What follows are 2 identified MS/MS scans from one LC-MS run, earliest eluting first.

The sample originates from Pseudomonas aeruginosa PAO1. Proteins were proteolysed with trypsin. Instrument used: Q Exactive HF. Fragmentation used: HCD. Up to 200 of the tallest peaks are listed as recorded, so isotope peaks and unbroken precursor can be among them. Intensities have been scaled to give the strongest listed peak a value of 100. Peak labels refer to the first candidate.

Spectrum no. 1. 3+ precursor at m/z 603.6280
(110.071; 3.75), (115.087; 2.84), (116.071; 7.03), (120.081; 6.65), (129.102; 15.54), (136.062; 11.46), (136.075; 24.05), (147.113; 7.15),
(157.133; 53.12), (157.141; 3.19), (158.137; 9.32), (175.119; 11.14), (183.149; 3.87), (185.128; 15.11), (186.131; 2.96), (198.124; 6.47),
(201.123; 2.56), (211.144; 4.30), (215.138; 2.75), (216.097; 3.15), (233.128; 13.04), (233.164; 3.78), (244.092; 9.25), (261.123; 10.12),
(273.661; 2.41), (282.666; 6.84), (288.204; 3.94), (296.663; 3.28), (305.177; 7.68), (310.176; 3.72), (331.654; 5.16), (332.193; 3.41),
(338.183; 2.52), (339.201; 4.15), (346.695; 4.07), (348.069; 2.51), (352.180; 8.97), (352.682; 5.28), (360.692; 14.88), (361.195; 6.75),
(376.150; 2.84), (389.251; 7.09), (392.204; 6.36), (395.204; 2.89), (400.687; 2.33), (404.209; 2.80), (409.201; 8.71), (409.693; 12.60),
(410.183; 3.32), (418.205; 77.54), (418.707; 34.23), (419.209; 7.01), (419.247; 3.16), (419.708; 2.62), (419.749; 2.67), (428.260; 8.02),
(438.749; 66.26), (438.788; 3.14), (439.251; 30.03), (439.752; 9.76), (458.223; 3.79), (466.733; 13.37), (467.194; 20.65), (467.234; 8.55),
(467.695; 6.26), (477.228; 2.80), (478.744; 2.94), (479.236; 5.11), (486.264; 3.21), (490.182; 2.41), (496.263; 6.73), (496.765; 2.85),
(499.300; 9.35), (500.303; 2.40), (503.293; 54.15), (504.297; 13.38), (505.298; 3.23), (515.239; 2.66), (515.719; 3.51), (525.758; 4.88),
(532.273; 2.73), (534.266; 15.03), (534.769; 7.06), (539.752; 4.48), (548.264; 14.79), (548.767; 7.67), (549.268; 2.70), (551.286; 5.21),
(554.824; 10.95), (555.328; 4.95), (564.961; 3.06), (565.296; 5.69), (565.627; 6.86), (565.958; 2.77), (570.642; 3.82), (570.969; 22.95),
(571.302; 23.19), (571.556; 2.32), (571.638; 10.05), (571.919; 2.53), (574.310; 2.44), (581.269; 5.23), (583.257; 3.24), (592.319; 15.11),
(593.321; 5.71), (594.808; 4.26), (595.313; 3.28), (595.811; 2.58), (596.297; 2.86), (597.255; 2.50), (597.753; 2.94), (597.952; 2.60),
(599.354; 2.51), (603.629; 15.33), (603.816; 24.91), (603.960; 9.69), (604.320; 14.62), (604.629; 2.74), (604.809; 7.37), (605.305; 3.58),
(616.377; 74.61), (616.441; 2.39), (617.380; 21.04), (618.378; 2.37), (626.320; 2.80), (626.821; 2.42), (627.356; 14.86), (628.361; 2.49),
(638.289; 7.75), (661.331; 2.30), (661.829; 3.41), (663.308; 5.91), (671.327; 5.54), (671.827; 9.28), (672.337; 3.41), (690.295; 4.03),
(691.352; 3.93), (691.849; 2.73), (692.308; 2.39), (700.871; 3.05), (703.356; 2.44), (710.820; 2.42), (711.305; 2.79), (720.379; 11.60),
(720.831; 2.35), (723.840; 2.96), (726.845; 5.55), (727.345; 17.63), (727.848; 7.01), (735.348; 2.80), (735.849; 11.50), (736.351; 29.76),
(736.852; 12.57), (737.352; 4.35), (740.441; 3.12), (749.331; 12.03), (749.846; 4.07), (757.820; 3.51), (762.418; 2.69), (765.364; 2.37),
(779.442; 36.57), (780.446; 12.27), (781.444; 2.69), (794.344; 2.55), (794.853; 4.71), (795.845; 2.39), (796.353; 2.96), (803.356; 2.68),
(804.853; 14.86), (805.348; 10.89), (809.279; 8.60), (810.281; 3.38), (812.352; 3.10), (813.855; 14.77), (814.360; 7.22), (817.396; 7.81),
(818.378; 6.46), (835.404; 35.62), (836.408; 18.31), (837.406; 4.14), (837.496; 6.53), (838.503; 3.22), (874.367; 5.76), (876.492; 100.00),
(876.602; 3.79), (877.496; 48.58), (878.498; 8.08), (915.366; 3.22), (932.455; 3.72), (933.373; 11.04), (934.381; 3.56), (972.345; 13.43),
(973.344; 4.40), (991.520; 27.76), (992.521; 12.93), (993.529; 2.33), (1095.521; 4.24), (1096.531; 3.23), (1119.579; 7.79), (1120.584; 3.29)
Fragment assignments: 175.119 is y(1) +R; 288.204 is y(2) +L; 389.251 is y(3) +T; 503.293 is y(4) +N; 616.377 is y(5) +L; 779.442 is y(6) +Y; 876.492 is y(7) +P; 438.749 is y(7)++; 991.520 is y(8) +D; 496.263 is y(8)++; 1119.579 is y(9) +Q; 490.182 is b(4); 690.295 is b(6) +SL; 933.373 is b(8) +QD; 467.194 is b(8)++; 515.719 is b(9)++ +P; 597.255 is b(10)++ +Y; 710.820 is b(12)++ +LN; 486.264 is y(4)-NH3; 599.354 is y(5)-NH3; 762.418 is y(6)-NH3; 551.286 is y(9)-H2O++; 198.124 is b(2)-H3PO4; 392.204 is b(4)-H3PO4; 479.236 is b(5)-H3PO4; 592.319 is b(6)-H3PO4; 296.663 is b(6)-H3PO4++; 720.379 is b(7)-H3PO4; 360.692 is b(7)-H3PO4++; 835.404 is b(8)-H3PO4; 915.366 is b(8)-H2O; 418.205 is b(8)-H3PO4++; 932.455 is b(9)-H3PO4; 466.733 is b(9)-H3PO4++; 1095.521 is b(10)-H3PO4; 548.264 is b(10)-H3PO4++; 661.829 is b(12)-H3PO4++; 570.969 is parent-H3PO4+++; 597.952 is parent-NH3+++; 603.629 is parent+++; 201.123 is int(SL); 215.138 is int(TL); 216.097 is int(NT); 233.128 is int(PY-CO); 244.092 is int(QD); 261.123 is int(PY); 338.183 is int(HSL); 376.150 is int(DPY); 395.204 is int(GHSL); 110.071 is immonium H; 136.075 is immonium Y; 361.195 is b(7)-H3PO4++ 13C; 418.707 is b(8)-H3PO4++ 13C; 419.209 is b(8)-H3PO4++ 13C2; 419.708 is b(8)-H3PO4++ 13C3; 439.251 is y(7)++ 13C; 439.752 is y(7)++ 13C2; 467.234 is b(9)-H3PO4++ 13C; 467.695 is b(8)++ 13C; 496.765 is y(8)++ 13C; 504.297 is y(4) 13C; 505.298 is y(4) 13C2; 548.767 is b(10)-H3PO4++ 13C; 549.268 is b(10)-H3PO4++ 13C2; 571.302 is parent-H3PO4+++ 13C; 571.638 is parent-H3PO4+++ 13C2; 593.321 is b(6)-H3PO4 13C; 597.753 is b(10)++ 13C; 603.960 is parent+++ 13C; 617.380 is y(5) 13C; 618.378 is y(5) 13C2; 780.446 is y(6) 13C; 781.444 is y(6) 13C2; 836.408 is b(8)-H3PO4 13C; 837.406 is b(8)-H3PO4 13C2; 877.496 is y(7) 13C; 878.498 is y(7) 13C2; 934.381 is b(8) 13C; 992.521 is y(8) 13C; 993.529 is y(8) 13C2; 1096.531 is b(10)-H3PO4 13C; 1120.584 is y(9) 13C
Ranked matches:
  S[Phospho]KGHSLQDPYLNTLR: fairly confident
  SKGHS[Phospho]LQDPYLNTLR: doubtful
Intensity explained: 60%; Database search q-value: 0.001; Residues whose order the peaks leave open: S1-H4, S5-L6

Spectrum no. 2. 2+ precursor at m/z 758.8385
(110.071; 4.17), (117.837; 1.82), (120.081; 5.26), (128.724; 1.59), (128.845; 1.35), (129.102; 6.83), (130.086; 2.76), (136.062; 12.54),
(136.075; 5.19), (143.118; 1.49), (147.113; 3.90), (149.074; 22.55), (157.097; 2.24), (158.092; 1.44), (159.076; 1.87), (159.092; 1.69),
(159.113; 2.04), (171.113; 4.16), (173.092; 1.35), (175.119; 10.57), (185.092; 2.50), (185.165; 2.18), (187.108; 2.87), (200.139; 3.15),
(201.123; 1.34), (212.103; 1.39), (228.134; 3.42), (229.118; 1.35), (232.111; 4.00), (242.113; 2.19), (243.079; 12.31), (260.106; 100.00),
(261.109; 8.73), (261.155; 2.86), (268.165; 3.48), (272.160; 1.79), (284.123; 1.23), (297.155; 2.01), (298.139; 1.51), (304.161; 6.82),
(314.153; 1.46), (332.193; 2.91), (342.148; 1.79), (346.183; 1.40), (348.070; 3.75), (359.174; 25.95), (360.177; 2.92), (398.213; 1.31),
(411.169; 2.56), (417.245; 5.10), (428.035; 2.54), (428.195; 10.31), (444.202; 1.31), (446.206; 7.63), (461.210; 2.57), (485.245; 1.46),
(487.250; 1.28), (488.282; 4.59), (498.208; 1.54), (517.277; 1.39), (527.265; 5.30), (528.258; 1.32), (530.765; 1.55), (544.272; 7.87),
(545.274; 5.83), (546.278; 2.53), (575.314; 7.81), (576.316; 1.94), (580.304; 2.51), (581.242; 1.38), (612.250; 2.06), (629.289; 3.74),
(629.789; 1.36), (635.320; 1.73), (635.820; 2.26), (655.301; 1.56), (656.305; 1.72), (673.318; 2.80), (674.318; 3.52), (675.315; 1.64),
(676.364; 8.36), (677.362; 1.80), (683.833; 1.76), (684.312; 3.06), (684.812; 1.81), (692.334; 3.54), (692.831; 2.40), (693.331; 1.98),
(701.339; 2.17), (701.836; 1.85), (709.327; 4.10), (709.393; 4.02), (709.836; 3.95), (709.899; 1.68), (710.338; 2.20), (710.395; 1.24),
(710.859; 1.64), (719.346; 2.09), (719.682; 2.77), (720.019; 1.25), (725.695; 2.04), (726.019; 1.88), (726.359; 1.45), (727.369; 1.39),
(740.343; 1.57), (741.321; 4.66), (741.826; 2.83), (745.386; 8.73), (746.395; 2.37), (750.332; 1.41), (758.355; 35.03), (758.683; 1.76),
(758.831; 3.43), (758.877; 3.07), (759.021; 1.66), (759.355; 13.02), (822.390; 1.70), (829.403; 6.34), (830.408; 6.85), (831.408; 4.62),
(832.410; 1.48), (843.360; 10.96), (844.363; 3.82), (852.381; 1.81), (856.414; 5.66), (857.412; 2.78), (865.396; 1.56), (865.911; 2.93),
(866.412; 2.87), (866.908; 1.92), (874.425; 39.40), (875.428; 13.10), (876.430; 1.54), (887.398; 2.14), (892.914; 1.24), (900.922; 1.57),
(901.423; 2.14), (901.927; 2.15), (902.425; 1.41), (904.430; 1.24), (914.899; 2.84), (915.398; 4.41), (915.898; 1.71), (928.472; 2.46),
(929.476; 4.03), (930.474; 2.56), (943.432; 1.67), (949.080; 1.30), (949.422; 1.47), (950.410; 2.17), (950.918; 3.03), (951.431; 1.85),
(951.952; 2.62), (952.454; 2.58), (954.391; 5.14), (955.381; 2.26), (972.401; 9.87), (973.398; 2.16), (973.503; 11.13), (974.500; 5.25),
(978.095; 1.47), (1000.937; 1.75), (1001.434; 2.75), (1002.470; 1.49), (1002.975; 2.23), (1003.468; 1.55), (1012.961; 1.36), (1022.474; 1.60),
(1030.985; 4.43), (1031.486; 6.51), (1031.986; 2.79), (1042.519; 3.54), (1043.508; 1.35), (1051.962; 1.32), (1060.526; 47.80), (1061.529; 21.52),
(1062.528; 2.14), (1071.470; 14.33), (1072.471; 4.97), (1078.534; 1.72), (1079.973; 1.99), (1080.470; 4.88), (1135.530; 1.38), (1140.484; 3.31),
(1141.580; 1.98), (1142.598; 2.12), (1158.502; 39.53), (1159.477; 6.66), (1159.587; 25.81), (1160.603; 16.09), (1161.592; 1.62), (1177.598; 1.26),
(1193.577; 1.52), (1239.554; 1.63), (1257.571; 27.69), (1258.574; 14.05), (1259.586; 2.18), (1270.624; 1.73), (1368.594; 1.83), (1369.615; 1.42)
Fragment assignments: 175.119 is y(1) +R; 304.161 is y(2) +E; 417.245 is y(3) +L; 488.282 is y(4) +A; 575.314 is y(5) +S; 676.364 is y(6) +T; 843.360 is y(7) +S[Phospho]; 972.401 is y(8) +E; 1071.470 is y(9) +V; 1158.502 is y(10) +S; 1257.571 is y(11) +V; 629.289 is y(11)++; 260.106 is b(2) +MQ; 359.174 is b(3) +V; 446.206 is b(4) +S; 674.318 is b(6) +VE; 158.092 is y(1)-NH3; 745.386 is y(7)-H3PO4; 874.425 is y(8)-H3PO4; 954.391 is y(8)-H2O; 955.381 is y(8)-NH3; 973.503 is y(9)-H3PO4; 487.250 is y(9)-H3PO4++; 1060.526 is y(10)-H3PO4; 1140.484 is y(10)-H2O; 530.765 is y(10)-H3PO4++; 1159.587 is y(11)-H3PO4; 1239.554 is y(11)-H2O; 580.304 is y(11)-H3PO4++; 1368.594 is y(12)-NH3; 684.312 is y(12)-H2O++; 243.079 is b(2)-NH3; 342.148 is b(3)-NH3; 428.195 is b(4)-H2O; 527.265 is b(5)-H2O; 656.305 is b(6)-H2O; 232.111 is a(2); 750.332 is parent-NH3++; 159.076 is int(SA); 159.113 is int(VS-CO); 187.108 is int(VS); 200.139 is int(QV-CO); 201.123 is int(VE-CO); 228.134 is int(QV); 229.118 is int(VE); 272.160 is int(SAL); 261.109 is b(2) 13C; 360.177 is b(3) 13C; 576.316 is y(5) 13C; 629.789 is y(11)++ 13C; 675.315 is b(6) 13C; 677.362 is y(6) 13C; 684.812 is y(12)-H2O++ 13C; 746.395 is y(7)-H3PO4 13C; 844.363 is y(7) 13C; 875.428 is y(8)-H3PO4 13C; 876.430 is y(8)-H3PO4 13C2; 973.398 is y(8) 13C; 974.500 is y(9)-H3PO4 13C; 1061.529 is y(10)-H3PO4 13C; 1062.528 is y(10)-H3PO4 13C2; 1072.471 is y(9) 13C; 1258.574 is y(11) 13C; 1259.586 is y(11) 13C2
Ranked matches:
  MQVSVES[Phospho]TSALER: fairly confident
Intensity explained: 58%; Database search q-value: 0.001; Residues whose order the peaks leave open: M1-Q2